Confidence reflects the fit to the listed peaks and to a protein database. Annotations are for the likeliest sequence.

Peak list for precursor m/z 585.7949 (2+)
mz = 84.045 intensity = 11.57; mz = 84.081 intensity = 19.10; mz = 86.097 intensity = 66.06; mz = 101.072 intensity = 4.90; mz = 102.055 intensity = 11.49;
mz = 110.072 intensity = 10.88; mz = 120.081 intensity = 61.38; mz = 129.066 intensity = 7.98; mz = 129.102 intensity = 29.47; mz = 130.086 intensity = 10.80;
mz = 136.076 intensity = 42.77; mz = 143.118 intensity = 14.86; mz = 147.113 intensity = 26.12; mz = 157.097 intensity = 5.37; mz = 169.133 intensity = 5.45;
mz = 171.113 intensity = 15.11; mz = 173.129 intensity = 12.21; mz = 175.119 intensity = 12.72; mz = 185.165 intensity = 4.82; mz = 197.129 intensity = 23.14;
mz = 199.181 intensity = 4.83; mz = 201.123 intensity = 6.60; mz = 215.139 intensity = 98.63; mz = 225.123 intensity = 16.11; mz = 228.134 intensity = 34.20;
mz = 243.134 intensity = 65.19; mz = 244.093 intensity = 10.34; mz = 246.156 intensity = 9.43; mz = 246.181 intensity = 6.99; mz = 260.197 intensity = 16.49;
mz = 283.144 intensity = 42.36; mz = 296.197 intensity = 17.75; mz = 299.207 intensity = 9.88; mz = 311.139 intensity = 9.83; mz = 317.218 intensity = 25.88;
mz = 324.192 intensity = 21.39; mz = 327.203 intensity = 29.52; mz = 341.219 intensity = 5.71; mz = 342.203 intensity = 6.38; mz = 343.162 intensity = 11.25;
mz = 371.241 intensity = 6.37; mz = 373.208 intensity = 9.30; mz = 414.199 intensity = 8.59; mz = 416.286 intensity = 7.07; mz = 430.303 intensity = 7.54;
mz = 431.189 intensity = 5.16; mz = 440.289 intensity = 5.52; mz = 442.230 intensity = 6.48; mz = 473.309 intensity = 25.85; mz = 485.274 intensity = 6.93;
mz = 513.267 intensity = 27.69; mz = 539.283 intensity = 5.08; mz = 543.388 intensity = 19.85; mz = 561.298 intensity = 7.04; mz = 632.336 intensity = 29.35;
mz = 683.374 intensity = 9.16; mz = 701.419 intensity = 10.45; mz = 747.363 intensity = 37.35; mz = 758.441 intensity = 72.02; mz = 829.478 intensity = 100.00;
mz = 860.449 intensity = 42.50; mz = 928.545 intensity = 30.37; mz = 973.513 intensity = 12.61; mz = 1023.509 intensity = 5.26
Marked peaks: 175.119 y1 +R, 246.156 y2 +A, 561.298 y5 +SVE, 632.336 y6 +A, 747.363 y7 +D, 860.449 y8 +L, 1023.509 y9 +Y, 311.139 b2 +FY, 283.144 a2, 84.045 immonium E-H2O, 86.097 immonium L/I, 102.055 immonium E, 120.081 immonium F, 136.076 immonium Y
Best candidate: FYLDASVEAR
ID confidence: high
Mods: none
Mass error: +3.0 ppm
Matched intensity: 29%
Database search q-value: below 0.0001
From protein: Cytidylate kinase (rpsA, A0A0B7GP67)
Position in protein: 150-159
Precursor neutral mass: 1169.575 Da
Probably co-isolated: ELVAGDIGVAVK/2 at m/z 585.84, with 147.113 y1, 243.134 b2, 246.181 y2, 317.218 y3, 342.203 b3, 416.286 y4, 473.309 y5, 701.419 y7, 758.441 y8, 829.478 y9, 928.545 y10

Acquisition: Sample conditions: organism: Treponema phagedenis; material: cell pellet. Protease: trypsin. MS/MS acquired on Q Exactive.